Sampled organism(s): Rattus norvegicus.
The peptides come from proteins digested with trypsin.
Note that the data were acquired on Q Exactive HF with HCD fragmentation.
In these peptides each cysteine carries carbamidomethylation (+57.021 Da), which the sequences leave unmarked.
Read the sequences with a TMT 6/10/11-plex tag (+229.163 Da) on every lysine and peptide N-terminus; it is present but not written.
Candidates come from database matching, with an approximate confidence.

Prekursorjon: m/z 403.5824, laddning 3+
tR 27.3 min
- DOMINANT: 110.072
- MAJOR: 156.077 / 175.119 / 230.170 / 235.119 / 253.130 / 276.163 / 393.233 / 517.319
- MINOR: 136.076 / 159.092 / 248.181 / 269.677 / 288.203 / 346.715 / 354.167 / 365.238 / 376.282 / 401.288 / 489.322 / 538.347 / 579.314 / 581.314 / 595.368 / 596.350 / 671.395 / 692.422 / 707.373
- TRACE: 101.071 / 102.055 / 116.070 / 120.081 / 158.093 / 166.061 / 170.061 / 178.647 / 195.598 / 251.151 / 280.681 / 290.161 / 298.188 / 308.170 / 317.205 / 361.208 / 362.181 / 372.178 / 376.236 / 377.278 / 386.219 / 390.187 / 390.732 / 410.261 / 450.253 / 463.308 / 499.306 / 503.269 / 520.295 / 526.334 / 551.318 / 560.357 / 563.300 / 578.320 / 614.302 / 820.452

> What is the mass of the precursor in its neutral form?
Evaluating 3 × (m/z − 1.00728) gives 1207.725 Da.

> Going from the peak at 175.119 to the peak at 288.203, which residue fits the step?
A residue mass of 113.084, that of leucine or isoleucine (L/I), matches the observed gap of 113.084.

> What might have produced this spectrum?
  SSLPGHLLR, 0.99

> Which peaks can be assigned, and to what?
110.072 = imm(H), 158.093 = y1-NH3, 175.119 = y1, 230.170 = tag ion, 251.151 = int(HL), 269.677 = y4++, 288.203 = y2, 298.188 = y5++, 308.170 = int(GHL), 317.205 = b1, 346.715 = y6++, 401.288 = y3, 489.322 = a3, 499.306 = b3-H2O, 517.319 = b3, 538.347 = y4, 595.368 = y5, 671.395 = b5, 692.422 = y6

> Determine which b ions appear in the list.
b1, b3 and b5.

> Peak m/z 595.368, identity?
Ion: y5. m/z: 595.368. Corresponds to the last 5 residues (GHLLR), charge 1+.